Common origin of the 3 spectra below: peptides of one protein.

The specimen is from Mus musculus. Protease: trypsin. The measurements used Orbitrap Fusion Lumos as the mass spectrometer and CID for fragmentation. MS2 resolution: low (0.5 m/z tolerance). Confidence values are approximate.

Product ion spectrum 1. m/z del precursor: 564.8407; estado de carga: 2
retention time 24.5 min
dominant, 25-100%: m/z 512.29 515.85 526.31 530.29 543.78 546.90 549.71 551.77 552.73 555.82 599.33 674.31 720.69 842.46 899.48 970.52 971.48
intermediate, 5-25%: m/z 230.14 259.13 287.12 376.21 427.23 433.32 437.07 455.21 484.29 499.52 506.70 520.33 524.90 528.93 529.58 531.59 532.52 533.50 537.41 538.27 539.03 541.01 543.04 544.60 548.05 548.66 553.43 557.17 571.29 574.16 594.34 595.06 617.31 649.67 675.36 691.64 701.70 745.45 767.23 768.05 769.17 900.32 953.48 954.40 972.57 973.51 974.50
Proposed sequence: [TMT6plex]-GPAGSPGK[TMT6plex]
P(correct): 0.99
Identified fragments: a1 (259.13); b1 (287.12); y1 (376.21); a3 (427.23); y2 (433.32); b3-H2O (437.07); b3 (455.21); a4 (484.29); b4 or y3-H2O (512.29); y3 (530.29); precursor-H2O^2 (555.82); a5 (571.29); b5 (599.33); y4 (617.31); y5 (674.31); y6 (745.45); y7 (842.46)

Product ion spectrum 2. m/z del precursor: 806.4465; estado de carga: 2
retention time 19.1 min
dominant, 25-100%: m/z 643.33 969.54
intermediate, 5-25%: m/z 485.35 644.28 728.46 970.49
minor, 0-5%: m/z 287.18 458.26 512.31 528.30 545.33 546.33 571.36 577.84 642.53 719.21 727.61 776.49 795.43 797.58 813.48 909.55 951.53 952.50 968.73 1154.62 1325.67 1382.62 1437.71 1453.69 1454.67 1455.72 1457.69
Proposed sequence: [TMT6plex]-GPSGDPGK[TMT6plex]PGER
P(correct): 0.99
Identified fragments: y4 (458.26); y7^2 (485.35); b4 (528.30); y9^2 (571.36); b5 (643.33); b5+i (644.28); y7-H2O (951.53); y7-NH3 (952.50); y7 (969.54); y7+i (970.49); b8 (1154.62); b11 (1437.71)

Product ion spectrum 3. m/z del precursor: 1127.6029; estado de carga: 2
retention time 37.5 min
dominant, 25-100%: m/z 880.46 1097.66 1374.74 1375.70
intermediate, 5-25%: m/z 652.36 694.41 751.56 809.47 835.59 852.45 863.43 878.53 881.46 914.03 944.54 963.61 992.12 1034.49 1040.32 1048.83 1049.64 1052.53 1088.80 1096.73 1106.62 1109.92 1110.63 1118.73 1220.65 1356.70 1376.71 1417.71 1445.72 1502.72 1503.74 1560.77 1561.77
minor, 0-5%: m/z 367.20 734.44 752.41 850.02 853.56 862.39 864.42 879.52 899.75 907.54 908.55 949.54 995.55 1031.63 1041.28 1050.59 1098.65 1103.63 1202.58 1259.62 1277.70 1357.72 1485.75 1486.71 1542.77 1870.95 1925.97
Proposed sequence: [TMT6plex]-HGNRGEPGPAGSVGPVGAVGPR
P(correct): 0.99
Identified fragments: b1 (367.20); b4 (694.41); y9 (809.47); a6 (852.45); b6-H2O (862.39); b6-NH3 (863.43); b6-NH3+i (864.42); b6 (880.46); b6+i (881.46); y10 (908.55); b18^2 (914.03); y21^2 (944.54); a7 (949.54); b19^2 (963.61); y11 (995.55); b8 (1034.49); y12 (1052.53); a9 (1103.63); y13-NH3 (1106.62); precursor-H2O^2 (1118.73); b10 (1202.58); y14 (1220.65); b11 (1259.62); y15 (1277.70); y16-H2O (1356.70); y16 (1374.74); y16+i (1375.70); a13 (1417.71); b13 (1445.72); b14 (1502.72); y18-H2O (1542.77); y18 (1560.77); y18+i (1561.77); y21-NH3 (1870.95); b19 (1925.97)

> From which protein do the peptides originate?
Collagen alpha-2(I) chain (Col1a2, Q01149).

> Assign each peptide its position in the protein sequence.
GPAGSPGK (139-146), GPSGDPGKPGER (505-516), HGNRGEPGPAGSVGPVGAVGPR (981-1002).

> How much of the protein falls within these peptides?
3% of the protein: 42 of 1372 residues.